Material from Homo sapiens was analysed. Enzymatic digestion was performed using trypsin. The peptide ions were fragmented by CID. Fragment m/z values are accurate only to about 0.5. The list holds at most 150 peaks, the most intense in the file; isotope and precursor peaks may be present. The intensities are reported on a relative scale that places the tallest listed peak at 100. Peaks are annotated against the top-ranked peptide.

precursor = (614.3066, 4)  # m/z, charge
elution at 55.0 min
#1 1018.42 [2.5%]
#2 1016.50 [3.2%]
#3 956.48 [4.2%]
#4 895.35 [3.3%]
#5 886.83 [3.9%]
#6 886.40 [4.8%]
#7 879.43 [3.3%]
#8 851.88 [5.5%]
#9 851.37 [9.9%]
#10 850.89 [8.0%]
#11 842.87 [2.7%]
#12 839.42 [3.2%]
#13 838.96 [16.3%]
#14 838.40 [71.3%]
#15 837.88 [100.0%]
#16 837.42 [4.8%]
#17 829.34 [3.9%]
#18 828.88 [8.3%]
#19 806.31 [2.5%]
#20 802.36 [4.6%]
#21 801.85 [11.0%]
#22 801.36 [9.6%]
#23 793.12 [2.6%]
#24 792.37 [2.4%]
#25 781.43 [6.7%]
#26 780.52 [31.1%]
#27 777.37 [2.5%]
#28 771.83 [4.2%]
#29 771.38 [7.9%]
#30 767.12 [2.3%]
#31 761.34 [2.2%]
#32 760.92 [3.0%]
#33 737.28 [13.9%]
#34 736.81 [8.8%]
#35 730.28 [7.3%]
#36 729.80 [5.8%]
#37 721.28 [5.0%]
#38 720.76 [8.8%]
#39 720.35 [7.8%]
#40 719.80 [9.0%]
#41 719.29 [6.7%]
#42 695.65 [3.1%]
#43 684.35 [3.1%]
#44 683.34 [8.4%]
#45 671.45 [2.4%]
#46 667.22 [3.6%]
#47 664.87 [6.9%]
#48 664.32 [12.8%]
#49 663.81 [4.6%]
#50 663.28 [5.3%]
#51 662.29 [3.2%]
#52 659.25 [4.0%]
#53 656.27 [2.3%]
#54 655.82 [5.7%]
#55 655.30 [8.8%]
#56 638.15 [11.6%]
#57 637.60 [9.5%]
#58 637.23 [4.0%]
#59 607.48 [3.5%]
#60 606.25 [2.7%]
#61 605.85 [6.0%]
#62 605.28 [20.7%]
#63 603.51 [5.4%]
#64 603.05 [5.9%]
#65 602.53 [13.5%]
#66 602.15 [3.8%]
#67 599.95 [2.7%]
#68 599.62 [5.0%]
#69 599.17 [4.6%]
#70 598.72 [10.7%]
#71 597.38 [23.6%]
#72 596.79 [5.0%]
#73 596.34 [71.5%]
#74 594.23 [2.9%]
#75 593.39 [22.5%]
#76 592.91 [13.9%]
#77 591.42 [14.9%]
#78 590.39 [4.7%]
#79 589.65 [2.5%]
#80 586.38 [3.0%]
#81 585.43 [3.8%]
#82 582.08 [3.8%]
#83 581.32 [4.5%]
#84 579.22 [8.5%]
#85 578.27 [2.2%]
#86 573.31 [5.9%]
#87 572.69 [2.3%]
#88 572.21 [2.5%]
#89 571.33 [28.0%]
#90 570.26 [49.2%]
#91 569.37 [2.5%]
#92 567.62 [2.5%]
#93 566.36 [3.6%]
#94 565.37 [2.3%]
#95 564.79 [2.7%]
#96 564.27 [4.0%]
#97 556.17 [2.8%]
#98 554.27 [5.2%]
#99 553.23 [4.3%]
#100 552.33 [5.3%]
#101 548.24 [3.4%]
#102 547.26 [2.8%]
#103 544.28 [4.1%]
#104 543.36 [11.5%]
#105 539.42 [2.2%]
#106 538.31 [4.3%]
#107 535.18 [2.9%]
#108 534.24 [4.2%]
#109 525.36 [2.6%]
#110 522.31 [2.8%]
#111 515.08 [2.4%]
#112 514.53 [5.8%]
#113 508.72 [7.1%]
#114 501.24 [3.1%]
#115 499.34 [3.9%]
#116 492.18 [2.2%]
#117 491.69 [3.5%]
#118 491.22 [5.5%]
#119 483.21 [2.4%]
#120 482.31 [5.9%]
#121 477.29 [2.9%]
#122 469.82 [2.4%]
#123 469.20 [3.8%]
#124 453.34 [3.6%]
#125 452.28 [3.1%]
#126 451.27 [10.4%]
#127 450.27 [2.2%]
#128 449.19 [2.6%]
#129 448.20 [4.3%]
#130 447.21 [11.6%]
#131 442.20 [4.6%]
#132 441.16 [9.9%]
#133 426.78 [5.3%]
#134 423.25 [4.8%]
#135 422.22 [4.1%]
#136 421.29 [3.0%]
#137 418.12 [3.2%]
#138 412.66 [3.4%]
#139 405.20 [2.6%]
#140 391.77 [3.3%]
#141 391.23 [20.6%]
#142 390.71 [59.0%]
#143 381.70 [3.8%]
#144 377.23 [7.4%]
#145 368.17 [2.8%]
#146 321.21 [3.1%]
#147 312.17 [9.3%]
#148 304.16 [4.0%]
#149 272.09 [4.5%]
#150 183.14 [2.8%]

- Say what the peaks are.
  312.17 y2; 441.16 y3; 570.26 y4; 683.34 y5; 390.71 y6²⁺; 895.35 y7; 719.80 y12²⁺; 477.29 b2; 590.39 b3; 879.43 b5; 1016.50 b6; 664.32 b9²⁺; 837.88 b12²⁺; 655.30 b9-H2O²⁺; 828.88 b12-H2O²⁺; 851.37 a5; 780.52 y6 or b11²⁺; 684.35 y5+i

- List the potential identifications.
  (tmtpro)-ATLEC(cam)HPLTMTDPIEEHR (firm, 99%)

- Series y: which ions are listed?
  y2, y3, y4, y5, y6, y7 and y12.

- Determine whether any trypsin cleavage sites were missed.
  It has none.

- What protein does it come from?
  Kinesin-like protein KIF2C (KIF2C, Q99661), residues 241 to 258.